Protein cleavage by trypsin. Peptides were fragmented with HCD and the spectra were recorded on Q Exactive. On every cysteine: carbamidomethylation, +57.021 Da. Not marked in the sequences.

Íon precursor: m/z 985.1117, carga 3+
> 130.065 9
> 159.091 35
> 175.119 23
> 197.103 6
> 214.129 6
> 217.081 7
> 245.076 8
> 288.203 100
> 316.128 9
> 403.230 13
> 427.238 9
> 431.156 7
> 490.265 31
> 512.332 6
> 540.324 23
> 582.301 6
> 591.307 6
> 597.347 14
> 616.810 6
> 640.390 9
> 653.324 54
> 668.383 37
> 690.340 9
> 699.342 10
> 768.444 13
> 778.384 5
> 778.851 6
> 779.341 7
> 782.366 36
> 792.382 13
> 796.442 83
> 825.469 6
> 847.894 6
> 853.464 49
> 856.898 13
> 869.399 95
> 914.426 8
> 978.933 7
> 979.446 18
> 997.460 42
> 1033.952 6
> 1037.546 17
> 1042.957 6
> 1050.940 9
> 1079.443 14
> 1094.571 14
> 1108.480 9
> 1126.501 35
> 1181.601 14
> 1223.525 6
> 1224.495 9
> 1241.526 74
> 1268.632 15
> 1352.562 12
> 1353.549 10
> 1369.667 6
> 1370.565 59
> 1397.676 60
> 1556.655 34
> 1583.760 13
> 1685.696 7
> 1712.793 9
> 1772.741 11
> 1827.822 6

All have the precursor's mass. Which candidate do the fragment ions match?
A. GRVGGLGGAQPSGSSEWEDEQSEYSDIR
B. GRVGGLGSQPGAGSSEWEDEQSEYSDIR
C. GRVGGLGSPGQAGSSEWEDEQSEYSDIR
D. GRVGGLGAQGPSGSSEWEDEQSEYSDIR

The answer is GRVGGLGAQGPSGSSEWEDEQSEYSDIR, option D.

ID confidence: 99%
Annotated peaks: 175.119 [y1]; 288.203 [y2]; 403.230 [y3]; 490.265 [y4]; 653.324 [y5]; 782.366 [y6]; 869.399 [y7]; 997.460 [y8]; 1126.501 [y9]; 1241.526 [y10]; 1370.565 [y11]; 1556.655 [y12]; 1685.696 [y13]; 1772.741 [y14]; 1050.940 [y18(2+)]; 1079.443 [y19(2+)]; 214.129 [b2]; 427.238 [b5]; 540.324 [b6]; 597.347 [b7]; 668.383 [b8]; 796.442 [b9]; 853.464 [b10]; 1037.546 [b12]; 1094.571 [b13]; 1181.601 [b14]; 591.307 [b14(2+)]; 1268.632 [b15]; 1397.676 [b16]; 699.342 [b16(2+)]; 1583.760 [b17]; 792.382 [b17(2+)]; 1712.793 [b18]; 856.898 [b18(2+)]; 1827.822 [b19]; 914.426 [b19(2+)]; 978.933 [b20(2+)]; 1042.957 [b21(2+)]; 1108.480 [y9-H2O]; 1223.525 [y10-H2O]; 1224.495 [y10-NH3]; 1352.562 [y11-H2O]; 1353.549 [y11-NH3]; 197.103 [b2-NH3]; 582.301 [b14-H2O(2+)]; 690.340 [b16-H2O(2+)]; 847.894 [b18-H2O(2+)]; 1033.952 [b21-H2O(2+)]; 512.332 [a6]; 640.390 [a8]; 768.444 [a9]; 825.469 [a10]; 979.446 [prec-NH3(3+)]; 217.081 [SE internal]; 245.076 [ED internal]; 316.128 [EW internal]; 431.156 [WED internal]; 159.091 [W immonium]